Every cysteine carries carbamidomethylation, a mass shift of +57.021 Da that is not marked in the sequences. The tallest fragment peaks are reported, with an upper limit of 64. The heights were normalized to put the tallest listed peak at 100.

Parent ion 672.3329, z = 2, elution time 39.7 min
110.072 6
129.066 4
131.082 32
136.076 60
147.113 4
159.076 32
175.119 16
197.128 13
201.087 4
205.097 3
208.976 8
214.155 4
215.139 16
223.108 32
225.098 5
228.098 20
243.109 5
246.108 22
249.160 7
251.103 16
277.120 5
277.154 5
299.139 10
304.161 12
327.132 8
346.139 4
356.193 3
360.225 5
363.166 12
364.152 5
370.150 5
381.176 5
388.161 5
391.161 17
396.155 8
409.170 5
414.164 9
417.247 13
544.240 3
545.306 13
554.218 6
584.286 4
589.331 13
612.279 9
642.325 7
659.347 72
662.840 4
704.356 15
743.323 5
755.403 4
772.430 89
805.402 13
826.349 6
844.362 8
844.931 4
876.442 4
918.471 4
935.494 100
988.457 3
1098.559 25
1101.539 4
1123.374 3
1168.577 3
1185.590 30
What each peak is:
a(2)	131.082
imm Y	136.076
b(2)	159.076
y(1)	175.119
int(SY-CO)	223.108
b(3)-H2O	228.098
int(NQ)	243.109
b(3)	246.108
int(YL-CO)	249.160
int(SY)	251.103
int(YL)	277.154
int(YY-CO)	299.139
y(2)	304.161
int(YY)	327.132
int(LNQ)	356.193
a(4)	381.176
b(4)-H2O	391.161
int(SYY-H2O)	396.155
b(4)	409.170
int(SYY)	414.164
y(3)	417.247
y(4)	545.306
y(5)-NH3	642.325
y(5)	659.347
y(6)-NH3	755.403
y(6)	772.430
y(7)-NH3	918.471
y(7)	935.494
y(8)	1098.559
y(9)	1185.590
Call: SASYYLNQLER - confident
Molecular formula: C59H90N16O20
Calculated monoisotopic mass: 1342.6517 Da
Share of listed intensity explained: 76%
Bond coverage: 9 of 10
From protein: Guanine nucleotide-binding protein G(t) subunit alpha-2 (GNAT2, P19087)
Position in protein: 151-161
Species: Homo sapiens
Measured neutral mass: 1342.651 Da

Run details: Derived from Homo sapiens. Fragmentation used: HCD.